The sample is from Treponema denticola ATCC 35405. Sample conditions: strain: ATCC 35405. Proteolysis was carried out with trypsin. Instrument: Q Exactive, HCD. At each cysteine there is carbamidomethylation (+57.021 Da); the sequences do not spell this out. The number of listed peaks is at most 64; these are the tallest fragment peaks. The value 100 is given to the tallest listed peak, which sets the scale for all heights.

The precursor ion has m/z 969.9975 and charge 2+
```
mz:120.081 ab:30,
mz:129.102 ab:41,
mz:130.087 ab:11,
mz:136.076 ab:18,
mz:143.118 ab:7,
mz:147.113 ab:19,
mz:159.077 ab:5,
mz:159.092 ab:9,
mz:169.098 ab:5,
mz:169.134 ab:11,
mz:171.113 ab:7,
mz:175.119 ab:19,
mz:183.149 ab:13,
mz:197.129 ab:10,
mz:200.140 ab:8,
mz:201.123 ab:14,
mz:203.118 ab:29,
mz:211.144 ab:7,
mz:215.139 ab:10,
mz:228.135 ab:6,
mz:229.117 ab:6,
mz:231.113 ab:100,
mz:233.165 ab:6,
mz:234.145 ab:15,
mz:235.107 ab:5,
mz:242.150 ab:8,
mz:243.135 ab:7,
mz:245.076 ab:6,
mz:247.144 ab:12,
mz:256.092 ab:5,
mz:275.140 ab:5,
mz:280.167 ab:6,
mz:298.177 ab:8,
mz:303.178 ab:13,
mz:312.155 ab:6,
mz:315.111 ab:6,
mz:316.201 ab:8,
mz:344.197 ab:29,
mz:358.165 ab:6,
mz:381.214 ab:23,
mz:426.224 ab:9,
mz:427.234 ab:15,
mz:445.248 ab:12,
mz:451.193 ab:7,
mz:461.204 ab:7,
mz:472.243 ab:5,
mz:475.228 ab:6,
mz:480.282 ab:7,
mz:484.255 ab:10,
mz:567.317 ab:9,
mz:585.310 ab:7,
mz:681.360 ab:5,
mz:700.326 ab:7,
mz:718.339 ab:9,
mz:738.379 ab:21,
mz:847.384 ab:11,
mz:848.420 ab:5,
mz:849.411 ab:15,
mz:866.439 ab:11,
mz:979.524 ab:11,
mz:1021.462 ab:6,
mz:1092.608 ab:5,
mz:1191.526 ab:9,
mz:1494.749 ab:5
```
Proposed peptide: (+26.02)-FGLTGTDELIQGNSVFSK (0.85)
Share of listed intensity explained: 71%; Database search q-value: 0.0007; Source protein: Lipoprotein, putative (TDE_1356, Q73N00); Protein positions: 169-186; Residues the ladder does not order: F1-G2, G5-D7
Labelled peaks: y1 = 147.11 | y2 = 234.15 | y3 = 381.21 | y4 = 480.28 | y5 = 567.32 | y6 = 681.36 | y7 = 738.38 | y8 = 866.44 | y9 = 979.52 | y10 = 1092.61 | y14 = 1494.75 | b2 = 231.11 | b3 = 344.20 | b4 = 445.25 | b7 = 718.34 | b8 = 847.38 | y1-H2O = 129.10 | y1-NH3 = 130.09 | y8-H2O = 848.42 | y8-NH3 = 849.41 | b4-H2O = 427.23 | b5-H2O = 484.26 | b6-H2O = 585.31 | b7-H2O = 700.33 | a2 = 203.12 | a3 = 316.20 | int GL-CO = 143.12 | int TG = 159.08 | int GL = 171.11 | int LT-H2O = 197.13 | int LT = 215.14 | int FS = 235.11 | int IQ = 242.15 | int EL = 243.14 | int DE = 245.08 | int VF = 247.14 | int DEL = 358.17 | immonium F = 120.08